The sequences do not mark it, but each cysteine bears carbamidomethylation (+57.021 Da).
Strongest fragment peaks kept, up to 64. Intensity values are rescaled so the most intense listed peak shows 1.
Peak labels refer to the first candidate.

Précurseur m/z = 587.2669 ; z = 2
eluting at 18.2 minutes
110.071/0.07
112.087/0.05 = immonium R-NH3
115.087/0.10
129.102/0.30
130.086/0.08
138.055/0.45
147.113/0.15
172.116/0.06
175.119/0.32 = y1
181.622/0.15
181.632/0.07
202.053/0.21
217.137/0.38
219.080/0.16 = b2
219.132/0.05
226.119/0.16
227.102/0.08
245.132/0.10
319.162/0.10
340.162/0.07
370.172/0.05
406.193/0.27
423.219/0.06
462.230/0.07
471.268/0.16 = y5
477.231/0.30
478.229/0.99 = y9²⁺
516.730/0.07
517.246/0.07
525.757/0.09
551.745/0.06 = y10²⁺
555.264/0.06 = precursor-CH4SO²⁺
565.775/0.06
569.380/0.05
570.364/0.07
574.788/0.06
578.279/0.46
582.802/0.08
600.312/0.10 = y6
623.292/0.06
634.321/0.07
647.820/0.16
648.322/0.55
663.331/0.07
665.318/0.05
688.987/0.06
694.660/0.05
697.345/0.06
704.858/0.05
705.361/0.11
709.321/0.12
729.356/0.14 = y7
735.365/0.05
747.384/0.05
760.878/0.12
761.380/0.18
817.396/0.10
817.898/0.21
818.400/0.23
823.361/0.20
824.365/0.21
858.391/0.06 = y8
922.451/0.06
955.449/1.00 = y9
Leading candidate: AM[+15.9949]PEEEPAAGR
ID confidence: high
Close rivals: none
Modifications: oxidation on M2
Molecular formula: C47H76N14O19S
Precursor mass error: +5.2 ppm
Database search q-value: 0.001
Observed mass: 1172.519 Da
Likely co-fragmented peptide: MLQSTAHRPSGQPQNMTASGDK (4+), giving y1 147.113, b2 245.132, y3 319.162, y4 406.193, y5 477.231, y6 578.279, y7 709.321, y8 823.361

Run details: Species: Cricetulus griseus. Experimental condition: strain: CHO-K1GS (non-antibody producing); material: cell pellet; medium: CD FortiCHO with 4 mM L-glutamine; treatment: cycloheximide before harvest; dose: 100 µg/ml for 5 min; time: 96 h (exponential phase). The proteins underwent trypsin digestion. The spectra come from Orbitrap Eclipse, and fragmentation was by HCD.